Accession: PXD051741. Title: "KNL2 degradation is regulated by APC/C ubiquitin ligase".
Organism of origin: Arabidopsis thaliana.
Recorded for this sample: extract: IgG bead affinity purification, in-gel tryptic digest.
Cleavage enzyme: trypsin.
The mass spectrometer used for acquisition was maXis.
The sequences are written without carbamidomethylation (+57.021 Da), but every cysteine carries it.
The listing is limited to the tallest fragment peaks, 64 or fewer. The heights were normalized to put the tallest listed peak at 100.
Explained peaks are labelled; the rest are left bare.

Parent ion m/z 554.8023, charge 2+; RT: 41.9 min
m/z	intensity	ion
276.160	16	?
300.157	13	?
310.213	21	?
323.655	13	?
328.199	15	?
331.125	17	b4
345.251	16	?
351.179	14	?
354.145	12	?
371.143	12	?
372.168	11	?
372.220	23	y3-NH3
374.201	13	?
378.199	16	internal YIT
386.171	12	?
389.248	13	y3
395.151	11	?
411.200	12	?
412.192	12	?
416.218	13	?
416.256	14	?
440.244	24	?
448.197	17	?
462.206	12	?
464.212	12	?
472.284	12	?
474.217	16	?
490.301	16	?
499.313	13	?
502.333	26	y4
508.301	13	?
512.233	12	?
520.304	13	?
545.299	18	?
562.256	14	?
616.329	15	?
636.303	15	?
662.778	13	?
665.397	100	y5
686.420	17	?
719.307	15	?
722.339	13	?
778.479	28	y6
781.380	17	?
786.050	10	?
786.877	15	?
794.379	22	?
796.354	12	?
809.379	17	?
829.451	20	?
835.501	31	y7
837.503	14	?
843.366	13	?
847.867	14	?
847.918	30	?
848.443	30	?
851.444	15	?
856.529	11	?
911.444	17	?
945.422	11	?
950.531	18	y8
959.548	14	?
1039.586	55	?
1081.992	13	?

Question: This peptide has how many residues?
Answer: A total of 10 residues.

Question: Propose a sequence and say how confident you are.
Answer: ASDGIYITLR
Reliability: almost certain

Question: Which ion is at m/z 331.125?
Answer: The ion observed at m/z 331.125 is b4. It represents the first 4 residues (ASDG), charge 1+.

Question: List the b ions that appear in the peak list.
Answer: b4.

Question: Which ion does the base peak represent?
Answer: The signal at m/z 665.397 corresponds to y5, namely the last 5 residues (YITLR), charge 1+.

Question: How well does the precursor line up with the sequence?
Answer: Since the calculated m/z is 554.8035, the error works out to -2.1 ppm.